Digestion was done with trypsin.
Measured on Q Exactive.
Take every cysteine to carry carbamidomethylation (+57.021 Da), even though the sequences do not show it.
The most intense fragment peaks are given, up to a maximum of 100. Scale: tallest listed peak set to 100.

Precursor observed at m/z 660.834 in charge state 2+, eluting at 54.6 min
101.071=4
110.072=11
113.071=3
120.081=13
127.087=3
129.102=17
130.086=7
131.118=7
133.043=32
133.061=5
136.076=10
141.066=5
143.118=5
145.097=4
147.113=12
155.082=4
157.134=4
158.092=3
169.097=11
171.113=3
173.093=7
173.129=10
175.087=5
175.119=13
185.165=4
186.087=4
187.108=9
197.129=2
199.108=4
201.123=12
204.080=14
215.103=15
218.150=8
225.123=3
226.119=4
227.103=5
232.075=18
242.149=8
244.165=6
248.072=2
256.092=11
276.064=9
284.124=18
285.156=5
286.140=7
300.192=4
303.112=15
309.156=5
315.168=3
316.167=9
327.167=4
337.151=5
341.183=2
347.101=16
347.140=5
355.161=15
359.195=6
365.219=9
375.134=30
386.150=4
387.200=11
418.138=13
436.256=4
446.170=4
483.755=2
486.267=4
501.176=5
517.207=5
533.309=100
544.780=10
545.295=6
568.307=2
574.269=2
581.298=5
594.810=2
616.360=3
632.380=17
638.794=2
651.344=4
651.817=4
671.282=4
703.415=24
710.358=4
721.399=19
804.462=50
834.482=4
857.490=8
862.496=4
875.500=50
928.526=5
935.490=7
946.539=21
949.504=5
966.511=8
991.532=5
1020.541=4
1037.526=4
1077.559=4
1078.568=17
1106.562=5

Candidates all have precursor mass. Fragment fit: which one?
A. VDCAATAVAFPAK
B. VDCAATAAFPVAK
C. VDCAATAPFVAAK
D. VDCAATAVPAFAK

VDCAATAVPAFAK, listed as D.

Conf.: 0.99
What each peak is: immonium F 120.081, y1-H2O 129.102, y1-NH3 130.086, immonium C(cam) 133.043, internal-AV-CO 143.118, internal-AT-CO 145.097, y1 147.113, internal-AT-H2O 155.082, internal-PA 169.097, internal-AV 171.113, internal-AT 173.093, a2 187.108, internal-VP 197.129, y2-NH3 201.123, internal-CA-CO 204.080, b2 215.103, y2 218.150, internal-CA 232.075, internal-DC-CO 248.072, internal-DC 276.064, internal-CAA 303.112, internal-AATA 315.168, internal-PAF 316.167, internal-DCA 347.101, a3 347.140, y3 365.219, b3 375.134, internal-PAFA 387.200, internal-DCAA 418.138, y4 436.256, b4 446.170, b5 517.207, y5 533.309, y11-H2O^2 544.780, y6 632.380, b7-H2O 671.282, y7 703.415, y8 804.462, y9-H2O 857.490, y9 875.500, y10-H2O 928.526, y10 946.539, y11 1106.562